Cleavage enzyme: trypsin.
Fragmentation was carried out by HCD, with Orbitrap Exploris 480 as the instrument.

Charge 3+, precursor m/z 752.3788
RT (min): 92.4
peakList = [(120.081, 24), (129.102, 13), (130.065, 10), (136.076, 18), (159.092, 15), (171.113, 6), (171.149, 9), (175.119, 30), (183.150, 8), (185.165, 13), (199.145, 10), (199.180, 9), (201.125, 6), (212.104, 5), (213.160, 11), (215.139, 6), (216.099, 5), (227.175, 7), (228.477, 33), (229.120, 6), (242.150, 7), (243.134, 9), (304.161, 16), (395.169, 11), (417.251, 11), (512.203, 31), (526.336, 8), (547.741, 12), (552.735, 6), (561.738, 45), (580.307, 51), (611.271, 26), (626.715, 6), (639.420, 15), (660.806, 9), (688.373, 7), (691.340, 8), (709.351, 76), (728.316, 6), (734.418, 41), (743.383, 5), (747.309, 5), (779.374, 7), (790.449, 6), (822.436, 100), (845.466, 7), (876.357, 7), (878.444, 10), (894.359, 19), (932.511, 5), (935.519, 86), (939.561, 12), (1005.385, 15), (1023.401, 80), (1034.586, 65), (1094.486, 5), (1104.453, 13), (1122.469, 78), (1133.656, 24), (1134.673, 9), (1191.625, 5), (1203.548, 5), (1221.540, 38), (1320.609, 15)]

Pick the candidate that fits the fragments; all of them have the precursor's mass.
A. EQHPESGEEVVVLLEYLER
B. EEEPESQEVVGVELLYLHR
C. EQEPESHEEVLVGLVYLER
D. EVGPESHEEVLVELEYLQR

Candidate A. b and y ions matched to peaks: 18 for A, 1 for B, 4 for C and 2 for D.

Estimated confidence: 99%
Marked peaks:
| m/z | ion |
|---|---|
| 136.076 | imm Y |
| 171.149 | internal-VV-CO |
| 175.119 | y1 |
| 185.165 | internal-VL-CO |
| 199.145 | internal-VV |
| 199.180 | internal-LL-CO |
| 201.125 | internal-EV-CO |
| 213.160 | internal-VL |
| 215.139 | internal-LE-CO |
| 227.175 | internal-LL |
| 229.120 | internal-EV |
| 243.134 | internal-LE |
| 304.161 | y2 |
| 395.169 | b3 |
| 512.203 | b9++ |
| 552.735 | b10-H2O++ |
| 561.738 | b10++ |
| 580.307 | y4 |
| 611.271 | b11++ |
| 660.806 | b12++ |
| 691.340 | y5-H2O |
| 709.351 | y5 |
| 747.309 | b7-H2O |
| 822.436 | y6 |
| 894.359 | b8 |
| 935.519 | y7 |
| 1005.385 | b9-H2O |
| 1023.401 | b9 |
| 1034.586 | y8 |
| 1104.453 | b10-H2O |
| 1122.469 | b10 |
| 1133.656 | y9 |
| 1221.540 | b11 |
| 1320.609 | b12 |